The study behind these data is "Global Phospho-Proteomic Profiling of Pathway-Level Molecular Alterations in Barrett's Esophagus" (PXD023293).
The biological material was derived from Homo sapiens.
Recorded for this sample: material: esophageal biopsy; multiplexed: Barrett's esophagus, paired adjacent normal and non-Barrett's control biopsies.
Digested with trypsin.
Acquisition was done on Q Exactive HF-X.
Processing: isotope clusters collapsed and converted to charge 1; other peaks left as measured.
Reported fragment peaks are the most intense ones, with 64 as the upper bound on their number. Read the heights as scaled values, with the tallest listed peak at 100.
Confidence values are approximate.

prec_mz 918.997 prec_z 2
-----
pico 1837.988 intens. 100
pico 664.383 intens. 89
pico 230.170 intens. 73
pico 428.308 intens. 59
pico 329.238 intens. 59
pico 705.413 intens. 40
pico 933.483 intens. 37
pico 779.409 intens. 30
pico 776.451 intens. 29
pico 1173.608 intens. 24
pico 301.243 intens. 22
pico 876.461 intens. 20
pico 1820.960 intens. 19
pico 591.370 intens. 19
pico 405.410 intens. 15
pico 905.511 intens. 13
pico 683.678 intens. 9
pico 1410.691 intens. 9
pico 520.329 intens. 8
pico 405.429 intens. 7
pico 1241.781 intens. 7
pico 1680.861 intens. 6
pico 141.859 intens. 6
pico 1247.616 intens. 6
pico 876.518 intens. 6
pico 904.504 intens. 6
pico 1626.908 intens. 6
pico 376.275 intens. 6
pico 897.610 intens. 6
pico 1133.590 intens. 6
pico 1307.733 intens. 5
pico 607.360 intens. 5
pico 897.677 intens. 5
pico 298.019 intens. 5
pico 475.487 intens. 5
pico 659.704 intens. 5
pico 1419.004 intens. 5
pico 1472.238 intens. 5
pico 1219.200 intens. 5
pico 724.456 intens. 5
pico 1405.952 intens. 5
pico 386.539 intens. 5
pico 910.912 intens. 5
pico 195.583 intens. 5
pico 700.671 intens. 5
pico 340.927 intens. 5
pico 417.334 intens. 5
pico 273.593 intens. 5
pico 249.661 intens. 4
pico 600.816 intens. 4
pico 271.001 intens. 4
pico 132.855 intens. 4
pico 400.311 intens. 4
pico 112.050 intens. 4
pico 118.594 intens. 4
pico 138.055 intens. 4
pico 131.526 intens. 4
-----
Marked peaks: 376.275 is y1 +K(+229.16), 520.329 is y3 +SG, 607.360 is y4 +S, 664.383 is y5 +G, 779.409 is y6 +N(+0.98), 876.461 is y7 +P, 933.483 is y8 +G, 329.238 is b1 +(+229.16)-V, 428.308 is b2 +V, 591.370 is b3 +Y, 705.413 is b4 +N, 776.451 is b5 +A, 904.504 is b6 +Q, 1173.608 is b9 +GPN(+0.98), 301.243 is a1, 400.311 is a2, 876.518 is a6, 230.170 is whole tag
Best match: (+229.16)-VVYNAQGPN(+0.98)GSSGK(+229.16)
Conf.: near certain, 99%
Other possibilities: none
Calculated monoisotopic mass: 1835.9783 Da
Intensity explained: 62%
Bond coverage: 12 of 13
Protein match: Ras-related protein Rab-27B (RAB27B, O00194)
Taxon: Homo sapiens
Precursor neutral mass: 1835.979 Da